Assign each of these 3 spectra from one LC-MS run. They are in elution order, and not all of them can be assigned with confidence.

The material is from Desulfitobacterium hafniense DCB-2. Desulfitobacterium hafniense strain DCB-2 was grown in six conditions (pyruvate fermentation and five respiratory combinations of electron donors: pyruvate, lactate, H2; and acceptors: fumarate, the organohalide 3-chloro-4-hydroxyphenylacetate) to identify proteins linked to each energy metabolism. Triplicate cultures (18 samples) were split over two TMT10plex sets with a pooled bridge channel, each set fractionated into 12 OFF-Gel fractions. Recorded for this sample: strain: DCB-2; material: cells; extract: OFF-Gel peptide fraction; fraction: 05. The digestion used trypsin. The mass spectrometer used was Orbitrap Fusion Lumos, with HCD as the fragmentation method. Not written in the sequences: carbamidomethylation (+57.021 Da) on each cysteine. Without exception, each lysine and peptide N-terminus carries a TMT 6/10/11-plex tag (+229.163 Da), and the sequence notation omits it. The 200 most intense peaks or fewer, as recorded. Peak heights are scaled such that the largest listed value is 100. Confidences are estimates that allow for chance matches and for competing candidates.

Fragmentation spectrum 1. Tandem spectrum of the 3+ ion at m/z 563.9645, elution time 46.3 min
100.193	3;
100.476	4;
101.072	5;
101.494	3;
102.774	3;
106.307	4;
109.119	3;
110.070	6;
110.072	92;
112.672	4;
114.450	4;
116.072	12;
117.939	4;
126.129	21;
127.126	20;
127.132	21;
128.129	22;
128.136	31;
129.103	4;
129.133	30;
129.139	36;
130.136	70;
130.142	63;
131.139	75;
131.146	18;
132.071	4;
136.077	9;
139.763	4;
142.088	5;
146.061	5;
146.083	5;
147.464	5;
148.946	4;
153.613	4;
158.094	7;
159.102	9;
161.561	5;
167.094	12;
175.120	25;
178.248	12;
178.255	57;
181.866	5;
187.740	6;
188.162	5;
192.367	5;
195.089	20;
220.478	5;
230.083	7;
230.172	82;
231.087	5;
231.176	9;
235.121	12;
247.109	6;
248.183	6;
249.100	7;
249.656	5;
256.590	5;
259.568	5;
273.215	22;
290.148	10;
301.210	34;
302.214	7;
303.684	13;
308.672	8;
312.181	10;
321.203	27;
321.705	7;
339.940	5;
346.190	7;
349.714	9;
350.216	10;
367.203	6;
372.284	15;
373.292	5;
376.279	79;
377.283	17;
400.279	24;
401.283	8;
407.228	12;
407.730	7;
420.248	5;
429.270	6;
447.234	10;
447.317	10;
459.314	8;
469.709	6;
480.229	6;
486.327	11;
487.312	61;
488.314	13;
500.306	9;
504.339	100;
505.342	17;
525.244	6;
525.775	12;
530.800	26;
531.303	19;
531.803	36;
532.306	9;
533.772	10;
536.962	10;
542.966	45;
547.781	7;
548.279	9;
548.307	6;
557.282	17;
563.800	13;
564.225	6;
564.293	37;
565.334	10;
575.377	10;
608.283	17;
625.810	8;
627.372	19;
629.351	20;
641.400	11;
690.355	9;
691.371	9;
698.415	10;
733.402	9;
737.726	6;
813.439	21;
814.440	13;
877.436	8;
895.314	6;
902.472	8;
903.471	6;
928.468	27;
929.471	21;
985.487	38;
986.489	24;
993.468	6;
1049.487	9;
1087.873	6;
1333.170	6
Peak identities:
m/z 376.279: y1
m/z 504.339: y2
m/z 641.400: y3
m/z 321.203: y3^2
m/z 698.415: y4
m/z 349.714: y4^2
m/z 407.228: y5^2
m/z 301.210: b1
m/z 400.279: b2
m/z 487.312: b3
m/z 691.371: b5
m/z 877.436: b7
m/z 1049.487: b9
m/z 486.327: y2-H2O
m/z 627.372: b5-CH4SO
m/z 813.439: b7-CH4SO
m/z 928.468: b8-CH4SO
m/z 985.487: b9-CH4SO
m/z 273.215: a1
m/z 372.284: a2
m/z 459.314: a3
m/z 101.072: imm. Q
m/z 110.072: imm. H
m/z 230.172: intact tag
m/z 126.129: reporter
m/z 127.126: reporter
m/z 127.132: reporter
m/z 128.129: reporter
m/z 128.136: reporter
m/z 129.133: reporter
m/z 129.139: reporter
m/z 130.136: reporter
m/z 130.142: reporter
m/z 131.139: reporter
m/z 131.146: reporter
m/z 231.176: intact tag M+1
m/z 302.214: b1 M+1
m/z 321.705: y3^2 M+1
m/z 377.283: y1 M+1
m/z 401.283: b2 M+1
m/z 407.730: y5^2 M+1
m/z 488.314: b3 M+1
m/z 505.342: y2 M+1
m/z 814.440: b7-CH4SO M+1
m/z 929.471: b8-CH4SO M+1
m/z 986.489: b9-CH4SO M+1
Best hit: AVSM(ox)GADDGHQK
ID confidence: 0.99

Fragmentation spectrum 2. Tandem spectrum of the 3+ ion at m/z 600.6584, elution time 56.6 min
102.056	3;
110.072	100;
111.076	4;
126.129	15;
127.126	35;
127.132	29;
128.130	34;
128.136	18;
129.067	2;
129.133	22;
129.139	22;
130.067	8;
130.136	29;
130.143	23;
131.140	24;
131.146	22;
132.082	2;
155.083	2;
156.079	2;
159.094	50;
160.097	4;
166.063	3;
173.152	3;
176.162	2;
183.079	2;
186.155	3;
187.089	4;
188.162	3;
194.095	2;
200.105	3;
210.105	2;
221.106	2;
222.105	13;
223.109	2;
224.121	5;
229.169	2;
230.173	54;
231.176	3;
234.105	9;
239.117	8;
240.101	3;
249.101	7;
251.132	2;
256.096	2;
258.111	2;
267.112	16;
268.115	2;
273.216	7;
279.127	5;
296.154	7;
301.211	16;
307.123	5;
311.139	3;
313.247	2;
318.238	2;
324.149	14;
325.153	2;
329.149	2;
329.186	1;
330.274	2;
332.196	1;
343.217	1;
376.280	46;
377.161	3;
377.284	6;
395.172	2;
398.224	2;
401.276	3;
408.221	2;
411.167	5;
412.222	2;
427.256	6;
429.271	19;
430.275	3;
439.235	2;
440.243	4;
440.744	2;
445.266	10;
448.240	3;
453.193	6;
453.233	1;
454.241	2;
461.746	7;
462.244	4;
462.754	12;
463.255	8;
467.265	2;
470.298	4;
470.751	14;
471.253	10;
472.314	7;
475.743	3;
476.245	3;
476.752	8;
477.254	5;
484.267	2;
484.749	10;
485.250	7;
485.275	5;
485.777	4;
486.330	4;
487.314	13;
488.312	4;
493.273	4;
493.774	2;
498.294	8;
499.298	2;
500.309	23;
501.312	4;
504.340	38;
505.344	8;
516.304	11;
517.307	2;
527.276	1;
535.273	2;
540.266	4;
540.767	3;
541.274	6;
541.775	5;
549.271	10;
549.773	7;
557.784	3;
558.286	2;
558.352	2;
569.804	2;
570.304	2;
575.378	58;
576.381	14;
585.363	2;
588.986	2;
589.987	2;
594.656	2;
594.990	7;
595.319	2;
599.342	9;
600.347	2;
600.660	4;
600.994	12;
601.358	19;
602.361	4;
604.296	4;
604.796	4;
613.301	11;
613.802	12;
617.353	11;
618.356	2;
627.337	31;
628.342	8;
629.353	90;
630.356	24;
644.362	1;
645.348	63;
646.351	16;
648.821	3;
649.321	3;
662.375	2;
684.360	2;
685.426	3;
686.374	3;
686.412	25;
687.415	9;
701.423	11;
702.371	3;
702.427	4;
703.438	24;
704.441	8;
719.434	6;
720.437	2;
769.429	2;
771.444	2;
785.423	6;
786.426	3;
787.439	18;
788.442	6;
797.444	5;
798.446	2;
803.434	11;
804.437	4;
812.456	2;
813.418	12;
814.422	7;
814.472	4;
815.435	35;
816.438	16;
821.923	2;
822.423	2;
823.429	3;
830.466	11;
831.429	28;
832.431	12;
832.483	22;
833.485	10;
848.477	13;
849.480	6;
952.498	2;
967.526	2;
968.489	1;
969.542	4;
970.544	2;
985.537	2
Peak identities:
m/z 376.280: y1
m/z 504.340: y2
m/z 575.378: y3
m/z 703.438: y4
m/z 832.483: y5
m/z 985.537: y6
m/z 493.273: y6^2
m/z 301.211: b1
m/z 429.271: b2
m/z 500.309: b3
m/z 629.353: b4
m/z 815.435: b5
m/z 968.489: b6
m/z 484.749: b6^2
m/z 549.271: b7^2
m/z 613.301: b8^2
m/z 648.821: b9^2
m/z 486.330: y2-H2O
m/z 487.314: y2-NH3
m/z 558.352: y3-NH3
m/z 685.426: y4-H2O
m/z 686.412: y4-NH3
m/z 814.472: y5-H2O
m/z 967.526: y6-H2O
m/z 484.267: y6-H2O^2
m/z 475.743: b6-H2O^2
m/z 540.266: b7-H2O^2
m/z 604.296: b8-H2O^2
m/z 273.216: a1
m/z 401.276: a2
m/z 472.314: a3
m/z 601.358: a4
m/z 787.439: a5
m/z 594.656: prec-H2O^3
m/z 594.990: prec-NH3^3
m/z 600.660: prec^3
m/z 200.105: QA internal
m/z 240.101: EQ-H2O internal
m/z 258.111: EQ internal
m/z 311.139: QAE-H2O internal
m/z 329.149: QAE internal
m/z 411.167: H(ox)EQ internal
m/z 102.056: imm. E
m/z 110.072: imm. H
m/z 159.094: imm. W
m/z 230.173: intact tag
m/z 126.129: reporter
m/z 127.126: reporter
m/z 127.132: reporter
m/z 128.130: reporter
m/z 128.136: reporter
m/z 129.133: reporter
m/z 129.139: reporter
m/z 130.136: reporter
m/z 130.143: reporter
m/z 131.140: reporter
m/z 131.146: reporter
m/z 111.076: imm. H M+1
m/z 160.097: imm. W M+1
m/z 231.176: intact tag M+1
m/z 377.284: y1 M+1
m/z 430.275: b2 M+1
m/z 476.245: b6-H2O^2 M+1
m/z 485.250: b6^2 M+1
m/z 488.312: y2-NH3 M+1
m/z 493.774: y6^2 M+1
m/z 501.312: b3 M+1
m/z 505.344: y2 M+1
m/z 540.767: b7-H2O^2 M+1
m/z 549.773: b7^2 M+1
m/z 576.381: y3 M+1
m/z 595.319: prec-NH3^3 M+1
m/z 602.361: a4 M+1
m/z 604.796: b8-H2O^2 M+1
m/z 613.802: b8^2 M+1
m/z 630.356: b4 M+1
m/z 649.321: b9^2 M+1
m/z 687.415: y4-NH3 M+1
m/z 704.441: y4 M+1
m/z 788.442: a5 M+1
m/z 816.438: b5 M+1
m/z 833.485: y5 M+1
Best hit: AQAEWH(ox)EQAQK
ID confidence: 0.40
Runners-up: AQAEW(ox)HEQAQK, probability 0.30
These differ only in where the modification sits.

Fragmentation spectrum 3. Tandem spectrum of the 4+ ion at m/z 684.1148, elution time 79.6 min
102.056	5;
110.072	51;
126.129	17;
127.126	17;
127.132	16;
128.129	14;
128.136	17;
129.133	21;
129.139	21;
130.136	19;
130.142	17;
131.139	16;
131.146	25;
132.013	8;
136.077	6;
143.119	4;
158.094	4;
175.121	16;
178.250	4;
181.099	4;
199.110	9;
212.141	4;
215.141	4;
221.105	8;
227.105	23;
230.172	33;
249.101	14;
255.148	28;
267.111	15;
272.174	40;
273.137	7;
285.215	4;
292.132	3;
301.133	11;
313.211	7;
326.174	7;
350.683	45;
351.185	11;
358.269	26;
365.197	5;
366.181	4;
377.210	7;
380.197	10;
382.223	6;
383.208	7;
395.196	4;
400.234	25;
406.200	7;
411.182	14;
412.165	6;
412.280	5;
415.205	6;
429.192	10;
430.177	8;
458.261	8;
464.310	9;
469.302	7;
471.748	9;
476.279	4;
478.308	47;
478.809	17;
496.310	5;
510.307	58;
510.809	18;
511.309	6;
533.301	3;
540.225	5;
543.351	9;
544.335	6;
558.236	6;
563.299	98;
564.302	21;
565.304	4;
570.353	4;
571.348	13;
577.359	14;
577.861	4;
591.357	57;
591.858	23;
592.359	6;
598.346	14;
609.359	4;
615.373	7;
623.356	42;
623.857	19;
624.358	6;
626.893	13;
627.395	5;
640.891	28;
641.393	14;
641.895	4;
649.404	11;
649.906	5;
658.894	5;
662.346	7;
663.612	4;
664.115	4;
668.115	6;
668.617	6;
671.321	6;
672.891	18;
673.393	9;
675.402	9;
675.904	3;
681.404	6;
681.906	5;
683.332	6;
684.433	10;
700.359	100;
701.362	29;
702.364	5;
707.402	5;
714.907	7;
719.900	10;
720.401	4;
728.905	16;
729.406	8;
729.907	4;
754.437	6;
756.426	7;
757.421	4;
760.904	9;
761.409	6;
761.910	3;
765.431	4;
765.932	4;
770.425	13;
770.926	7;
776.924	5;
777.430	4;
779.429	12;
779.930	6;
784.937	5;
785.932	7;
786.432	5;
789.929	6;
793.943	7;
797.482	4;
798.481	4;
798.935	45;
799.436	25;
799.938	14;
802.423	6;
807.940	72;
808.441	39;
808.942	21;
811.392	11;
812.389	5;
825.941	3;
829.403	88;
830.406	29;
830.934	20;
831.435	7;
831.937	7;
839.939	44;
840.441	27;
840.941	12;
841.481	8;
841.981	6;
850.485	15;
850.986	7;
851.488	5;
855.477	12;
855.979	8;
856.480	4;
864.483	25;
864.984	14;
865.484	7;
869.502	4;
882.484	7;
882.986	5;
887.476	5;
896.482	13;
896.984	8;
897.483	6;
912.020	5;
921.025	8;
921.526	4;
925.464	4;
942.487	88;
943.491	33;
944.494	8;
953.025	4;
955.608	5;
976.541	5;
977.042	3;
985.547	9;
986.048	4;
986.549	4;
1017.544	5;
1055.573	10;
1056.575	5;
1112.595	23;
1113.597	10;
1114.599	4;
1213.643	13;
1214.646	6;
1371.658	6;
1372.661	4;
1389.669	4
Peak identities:
m/z 175.121: y1
m/z 272.174: y2
m/z 400.234: y3
m/z 563.299: y4
m/z 700.359: y5
m/z 350.683: y5^2
m/z 829.403: y6
m/z 415.205: y6^2
m/z 942.487: y7
m/z 471.748: y7^2
m/z 1055.573: y8
m/z 1112.595: y9
m/z 1213.643: y10
m/z 377.210: b1
m/z 476.279: b2
m/z 533.301: b3
m/z 662.346: b4
m/z 510.307: b5^2
m/z 760.904: b9^2
m/z 839.939: b11^2
m/z 896.482: b12^2
m/z 953.025: b13^2
m/z 1017.544: b14^2
m/z 158.094: y1-NH3
m/z 255.148: y2-NH3
m/z 382.223: y3-H2O
m/z 383.208: y3-NH3
m/z 811.392: y6-H2O
m/z 406.200: y6-H2O^2
m/z 925.464: y7-NH3
m/z 412.280: b2-CH4SO
m/z 469.302: b3-CH4SO
m/z 598.346: b4-CH4SO
m/z 955.608: b5-CH4SO
m/z 802.423: b10-H2O^2
m/z 830.934: b11-H2O^2
m/z 887.476: b12-H2O^2
m/z 668.115: prec-CH4SO^4
m/z 249.101: EH-H2O internal
m/z 267.111: EH internal
m/z 273.137: HY-CO internal
m/z 292.132: YQ internal
m/z 301.133: HY internal
m/z 380.197: LEH internal
m/z 412.165: EHY-H2O internal
m/z 429.192: HYQ internal
m/z 430.177: EHY internal
m/z 544.335: GEK internal
m/z 558.236: EHYQ internal
m/z 729.406: EKP(ox)E internal
m/z 102.056: imm. E
m/z 110.072: imm. H
m/z 136.077: imm. Y
m/z 230.172: intact tag
m/z 126.129: reporter
m/z 127.126: reporter
m/z 127.132: reporter
m/z 128.129: reporter
m/z 128.136: reporter
m/z 129.133: reporter
m/z 129.139: reporter
m/z 130.136: reporter
m/z 130.142: reporter
m/z 131.139: reporter
m/z 131.146: reporter
m/z 351.185: y5^2 M+1
m/z 510.809: b5^2 M+1
m/z 511.309: b5^2 M+2
m/z 564.302: y4 M+1
m/z 565.304: y4 M+2
m/z 701.362: y5 M+1
m/z 702.364: y5 M+2
m/z 761.409: b9^2 M+1
m/z 761.910: b9^2 M+2
m/z 812.389: y6-H2O M+1
m/z 830.406: y6 M+1
m/z 831.435: b11-H2O^2 M+1
m/z 831.937: b11-H2O^2 M+2
m/z 840.441: b11^2 M+1
m/z 840.941: b11^2 M+2
m/z 896.984: b12^2 M+1
m/z 897.483: b12^2 M+2
m/z 943.491: y7 M+1
m/z 944.494: y7 M+2
m/z 1056.575: y8 M+1
m/z 1113.597: y9 M+1
m/z 1114.599: y9 M+2
m/z 1214.646: y10 M+1
Best hit: M(ox)VGEKP(ox)EVCTGILEHYQPR
ID confidence: 0.40